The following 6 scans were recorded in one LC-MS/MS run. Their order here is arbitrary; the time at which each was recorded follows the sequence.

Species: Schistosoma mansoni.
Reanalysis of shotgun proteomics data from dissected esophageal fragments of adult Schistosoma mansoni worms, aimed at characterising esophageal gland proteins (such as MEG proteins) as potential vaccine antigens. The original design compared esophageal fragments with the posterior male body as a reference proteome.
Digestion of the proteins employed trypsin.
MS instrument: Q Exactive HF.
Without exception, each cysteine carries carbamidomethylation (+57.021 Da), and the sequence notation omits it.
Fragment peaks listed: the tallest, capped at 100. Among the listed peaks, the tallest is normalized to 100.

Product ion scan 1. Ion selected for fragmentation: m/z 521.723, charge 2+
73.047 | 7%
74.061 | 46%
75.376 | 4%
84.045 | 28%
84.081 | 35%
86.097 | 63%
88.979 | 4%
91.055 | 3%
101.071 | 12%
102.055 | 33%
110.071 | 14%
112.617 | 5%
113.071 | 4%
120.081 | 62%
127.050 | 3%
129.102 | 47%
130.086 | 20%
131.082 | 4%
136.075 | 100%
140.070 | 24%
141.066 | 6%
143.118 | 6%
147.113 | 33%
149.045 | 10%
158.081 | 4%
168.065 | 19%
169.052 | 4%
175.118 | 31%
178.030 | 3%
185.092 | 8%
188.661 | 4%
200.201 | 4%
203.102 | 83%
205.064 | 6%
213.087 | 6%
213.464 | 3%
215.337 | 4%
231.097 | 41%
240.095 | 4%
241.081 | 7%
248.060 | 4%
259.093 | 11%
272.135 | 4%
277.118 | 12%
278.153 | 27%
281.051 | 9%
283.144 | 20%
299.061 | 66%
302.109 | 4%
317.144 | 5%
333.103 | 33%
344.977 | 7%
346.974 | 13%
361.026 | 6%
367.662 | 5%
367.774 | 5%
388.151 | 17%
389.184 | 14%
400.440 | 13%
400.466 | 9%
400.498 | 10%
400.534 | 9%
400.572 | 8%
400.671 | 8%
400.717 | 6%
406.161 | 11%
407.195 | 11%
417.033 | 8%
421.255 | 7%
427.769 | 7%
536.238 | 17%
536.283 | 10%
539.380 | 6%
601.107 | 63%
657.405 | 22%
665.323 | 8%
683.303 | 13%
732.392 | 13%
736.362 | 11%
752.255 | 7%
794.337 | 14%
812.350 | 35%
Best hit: TEEFEEMK (prob. 0.99)
Fragment annotation:
203.10: a2+
120.08: imm F
129.10: y1-H2O+
74.06: a1+
231.10: b2+
812.35: y6+
84.08: imm K-NH3
102.06: imm E
147.11: y1+
84.05: imm E-H2O
278.15: y2+
130.09: y1-NH3+
388.15: internal EEF-H2O
536.24: y4+
389.18: y3-H2O+
794.34: y6-H2O+
683.30: y5+
407.20: y3+
406.16: internal EEF
213.09: b2-H2O+
Eluted at 33.1 min

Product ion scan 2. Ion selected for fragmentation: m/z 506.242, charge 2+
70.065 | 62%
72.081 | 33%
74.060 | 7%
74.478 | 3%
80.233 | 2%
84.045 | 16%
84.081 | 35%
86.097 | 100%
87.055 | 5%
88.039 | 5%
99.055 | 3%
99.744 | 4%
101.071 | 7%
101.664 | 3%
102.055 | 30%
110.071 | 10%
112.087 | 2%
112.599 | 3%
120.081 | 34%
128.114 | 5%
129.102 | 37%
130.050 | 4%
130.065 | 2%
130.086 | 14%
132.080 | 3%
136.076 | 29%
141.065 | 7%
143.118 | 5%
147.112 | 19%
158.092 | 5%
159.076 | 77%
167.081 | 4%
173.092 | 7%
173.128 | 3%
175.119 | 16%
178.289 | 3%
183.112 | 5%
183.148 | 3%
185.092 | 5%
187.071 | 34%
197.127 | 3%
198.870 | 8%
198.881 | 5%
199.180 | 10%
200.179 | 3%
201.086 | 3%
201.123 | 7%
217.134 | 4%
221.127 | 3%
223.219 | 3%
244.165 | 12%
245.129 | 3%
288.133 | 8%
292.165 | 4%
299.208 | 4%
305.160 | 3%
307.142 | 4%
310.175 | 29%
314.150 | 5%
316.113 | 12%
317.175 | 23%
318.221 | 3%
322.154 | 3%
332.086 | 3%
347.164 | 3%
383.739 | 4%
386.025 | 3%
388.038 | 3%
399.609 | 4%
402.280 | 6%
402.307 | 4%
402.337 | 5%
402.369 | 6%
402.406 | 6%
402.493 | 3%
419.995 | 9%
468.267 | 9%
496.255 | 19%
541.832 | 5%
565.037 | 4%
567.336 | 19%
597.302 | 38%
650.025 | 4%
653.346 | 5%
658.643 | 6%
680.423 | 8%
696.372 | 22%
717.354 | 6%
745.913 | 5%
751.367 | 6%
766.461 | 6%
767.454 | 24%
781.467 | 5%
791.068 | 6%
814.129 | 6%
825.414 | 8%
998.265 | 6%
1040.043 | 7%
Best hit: DAEVTWYK (prob. 0.99)
Fragment annotation:
159.08: a2+
597.30: y4+
129.10: y1-H2O+
84.08: imm K-NH3
187.07: b2+
72.08: imm V
102.06: imm E
136.08: imm Y
310.18: y2+
696.37: y5+
496.26: y3+
147.11: y1+
84.05: imm E-H2O
130.09: y1-NH3+
316.11: b3+
825.41: y6+
74.06: imm T
88.04: a1+
292.17: y2-H2O+
Eluted at 44.6 min

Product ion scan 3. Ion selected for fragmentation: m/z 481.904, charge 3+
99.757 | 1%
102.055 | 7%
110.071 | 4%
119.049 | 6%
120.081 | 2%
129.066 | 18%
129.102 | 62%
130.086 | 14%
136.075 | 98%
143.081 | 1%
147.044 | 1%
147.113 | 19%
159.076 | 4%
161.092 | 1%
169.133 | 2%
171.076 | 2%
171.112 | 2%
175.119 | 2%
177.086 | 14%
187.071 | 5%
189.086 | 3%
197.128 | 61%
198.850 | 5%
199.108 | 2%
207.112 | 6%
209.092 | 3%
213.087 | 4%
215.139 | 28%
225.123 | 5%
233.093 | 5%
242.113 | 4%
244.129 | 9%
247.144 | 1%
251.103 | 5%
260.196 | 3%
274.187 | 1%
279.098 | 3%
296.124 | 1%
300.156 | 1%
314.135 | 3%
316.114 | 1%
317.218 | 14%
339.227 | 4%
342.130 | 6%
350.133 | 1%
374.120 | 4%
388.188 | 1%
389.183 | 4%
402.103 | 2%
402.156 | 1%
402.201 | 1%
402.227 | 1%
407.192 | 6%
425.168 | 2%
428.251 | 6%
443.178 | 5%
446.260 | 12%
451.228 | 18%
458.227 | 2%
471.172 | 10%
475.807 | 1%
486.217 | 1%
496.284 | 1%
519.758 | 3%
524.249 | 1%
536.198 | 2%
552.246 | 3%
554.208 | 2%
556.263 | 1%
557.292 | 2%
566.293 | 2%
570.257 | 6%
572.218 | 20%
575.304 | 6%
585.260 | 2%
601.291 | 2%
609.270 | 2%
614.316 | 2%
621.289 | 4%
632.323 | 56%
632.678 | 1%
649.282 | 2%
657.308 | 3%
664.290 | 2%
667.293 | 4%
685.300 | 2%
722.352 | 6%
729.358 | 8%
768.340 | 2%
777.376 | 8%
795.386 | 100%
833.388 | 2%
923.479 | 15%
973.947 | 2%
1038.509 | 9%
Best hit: EIYDKYGEEGLK (prob. 0.99)
Fragment annotation:
795.39: y7+
136.08: imm Y
129.10: y1-H2O+
632.32: y6+
215.14: a2+
147.11: y1+
923.48: y8+
130.09: y1-NH3+
317.22: y3+
446.26: y4+
244.13: internal DK
1038.51: y9+
777.38: y7-H2O+
102.06: a1+
575.30: y5+
570.26: internal YDKY
428.25: y4-H2O+
407.19: internal YDK
722.35: parent++
225.12: b2-H2O+
187.07: internal GE
251.10: internal YD-CO
159.08: internal GE-CO
279.10: internal YD
519.76: y9++
260.20: y2+
557.29: y5-H2O+
601.29: y10++
171.11: internal GL
614.32: y6-H2O+
316.11: internal GEE
388.19: b3-H2O+
300.16: internal EGL
350.13: internal YGE
Apparently also in the isolation window: TPDEEITSA [z=2] - y2+ 177.09, b2+ 199.11, b3+ 314.14, b4+ 443.18, b5+ 572.22, b6+ 685.30
Eluted at 36.6 min

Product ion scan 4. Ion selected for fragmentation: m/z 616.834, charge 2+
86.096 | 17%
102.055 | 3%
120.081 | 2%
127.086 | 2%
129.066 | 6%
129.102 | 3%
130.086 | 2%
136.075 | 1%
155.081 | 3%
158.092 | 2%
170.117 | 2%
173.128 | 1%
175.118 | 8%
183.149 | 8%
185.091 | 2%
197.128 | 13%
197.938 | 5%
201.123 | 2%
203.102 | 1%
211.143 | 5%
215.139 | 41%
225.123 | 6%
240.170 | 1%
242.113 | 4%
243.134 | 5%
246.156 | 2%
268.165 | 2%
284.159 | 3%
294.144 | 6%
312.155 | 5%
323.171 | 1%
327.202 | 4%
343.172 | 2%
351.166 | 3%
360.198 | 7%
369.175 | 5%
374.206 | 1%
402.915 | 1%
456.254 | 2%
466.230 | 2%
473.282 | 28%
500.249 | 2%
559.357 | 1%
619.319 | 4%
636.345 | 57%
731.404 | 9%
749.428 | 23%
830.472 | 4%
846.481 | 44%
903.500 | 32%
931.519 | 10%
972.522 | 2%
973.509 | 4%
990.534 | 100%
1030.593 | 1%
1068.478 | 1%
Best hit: EISGPLYLNAR (prob. 0.99)
Fragment annotation:
990.53: y9+
636.35: y5+
846.48: y7+
215.14: a2+
903.50: y8+
473.28: y4+
749.43: y6+
86.10: imm L/I
175.12: y1+
183.15: internal PL-CO
360.20: y3+
225.12: b2-H2O+
312.16: b3-H2O+
211.14: internal PL
243.13: b2+
369.18: b4-H2O+
242.11: internal SGP
619.32: y5-NH3+
973.51: y9-NH3+
155.08: internal GP
102.06: a1+
466.23: b5-H2O+
201.12: internal IS
343.17: y3-NH3+
972.52: y9-H2O+
127.09: internal GP-CO
246.16: y2+
456.25: y4-NH3+
158.09: y1-NH3+
268.17: internal GPL
173.13: internal IS-CO
374.21: internal PLY
136.08: imm Y
Eluted at 49.3 min

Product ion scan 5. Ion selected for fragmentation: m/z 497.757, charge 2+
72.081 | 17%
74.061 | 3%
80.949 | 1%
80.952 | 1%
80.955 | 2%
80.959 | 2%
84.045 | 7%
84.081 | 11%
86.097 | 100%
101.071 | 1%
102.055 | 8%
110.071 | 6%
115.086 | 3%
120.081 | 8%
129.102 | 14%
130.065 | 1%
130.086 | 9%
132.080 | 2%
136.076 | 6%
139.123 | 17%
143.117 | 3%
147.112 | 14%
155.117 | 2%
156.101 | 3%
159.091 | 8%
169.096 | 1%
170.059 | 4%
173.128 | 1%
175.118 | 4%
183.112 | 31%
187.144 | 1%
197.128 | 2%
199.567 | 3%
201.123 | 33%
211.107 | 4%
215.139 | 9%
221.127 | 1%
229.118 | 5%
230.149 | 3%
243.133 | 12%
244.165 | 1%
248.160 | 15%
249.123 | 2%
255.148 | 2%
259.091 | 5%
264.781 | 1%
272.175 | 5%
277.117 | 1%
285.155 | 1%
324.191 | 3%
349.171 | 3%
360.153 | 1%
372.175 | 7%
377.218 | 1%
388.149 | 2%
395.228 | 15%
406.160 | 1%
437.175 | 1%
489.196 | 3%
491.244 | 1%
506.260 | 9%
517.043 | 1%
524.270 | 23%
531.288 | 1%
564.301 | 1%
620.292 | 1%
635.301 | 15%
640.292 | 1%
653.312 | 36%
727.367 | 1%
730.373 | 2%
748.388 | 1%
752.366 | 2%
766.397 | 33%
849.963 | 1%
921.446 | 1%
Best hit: EVLEEFTK (prob. 0.99)
Fragment annotation:
86.10: imm L/I
653.31: y5+
201.12: a2+
766.40: y6+
524.27: y4+
72.08: imm V
395.23: y3+
248.16: y2+
635.30: y5-H2O+
147.11: y1+
129.10: y1-H2O+
243.13: internal LE
84.08: imm K-NH3
130.09: y1-NH3+
506.26: y4-H2O+
215.14: internal LE-CO
102.06: a1+
120.08: imm F
84.05: imm E-H2O
372.18: internal LEE
229.12: b2+
259.09: internal EE
211.11: b2-H2O+
324.19: b3-H2O+
74.06: imm T
230.15: y2-H2O+
249.12: internal FT
388.15: internal EEF-H2O
221.13: internal FT-CO
377.22: y3-H2O+
406.16: internal EEF
277.12: internal EF
748.39: y6-H2O+
Eluted at 43.6 min

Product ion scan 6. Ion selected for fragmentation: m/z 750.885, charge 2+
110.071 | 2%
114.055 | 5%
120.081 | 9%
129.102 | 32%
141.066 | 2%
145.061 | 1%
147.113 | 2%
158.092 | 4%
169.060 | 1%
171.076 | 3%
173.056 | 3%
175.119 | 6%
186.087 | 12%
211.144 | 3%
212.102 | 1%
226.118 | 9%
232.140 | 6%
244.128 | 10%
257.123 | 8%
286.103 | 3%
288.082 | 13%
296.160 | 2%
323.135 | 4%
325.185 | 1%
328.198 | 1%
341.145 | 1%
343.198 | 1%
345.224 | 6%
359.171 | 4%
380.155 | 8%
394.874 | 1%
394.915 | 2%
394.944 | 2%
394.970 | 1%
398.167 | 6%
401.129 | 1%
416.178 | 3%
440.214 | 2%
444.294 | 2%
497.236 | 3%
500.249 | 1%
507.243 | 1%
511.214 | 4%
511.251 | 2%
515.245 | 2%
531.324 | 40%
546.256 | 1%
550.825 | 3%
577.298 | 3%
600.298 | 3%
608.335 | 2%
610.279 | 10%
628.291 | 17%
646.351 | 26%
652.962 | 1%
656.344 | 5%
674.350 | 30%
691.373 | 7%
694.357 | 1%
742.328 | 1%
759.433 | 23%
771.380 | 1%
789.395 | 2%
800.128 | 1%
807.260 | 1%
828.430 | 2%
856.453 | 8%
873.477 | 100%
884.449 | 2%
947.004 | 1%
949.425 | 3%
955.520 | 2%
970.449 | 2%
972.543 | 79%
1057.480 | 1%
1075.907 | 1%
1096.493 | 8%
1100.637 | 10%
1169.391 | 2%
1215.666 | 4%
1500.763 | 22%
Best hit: [Acetyl]-AGDDKVNIDSVIGR (prob. 0.99)
Fragment annotation:
873.48: y8+
972.54: y9+
531.32: y5+
646.35: y6+
759.43: y7+
1500.76: parent+
628.29: b6+
288.08: internal GDD
610.28: b6-H2O+
1100.64: y10+
244.13: internal DK
856.45: y8-NH3+
175.12: y1+
232.14: y2+
345.22: y3+
114.06: b1+
511.21: b5-H2O+
158.09: y1-NH3+
1215.67: y11+
600.30: a6+
416.18: internal GDDK
171.08: b2+
550.83: y10++
286.10: b3+
173.06: internal GD
955.52: y9-NH3+
608.34: y11++
444.29: y4+
970.45: b9+
742.33: b7+
145.06: internal GD-CO
401.13: b4+
1057.48: b10+
343.20: internal DKV
328.20: y3-NH3+
694.36: y13++
Eluted at 54.5 min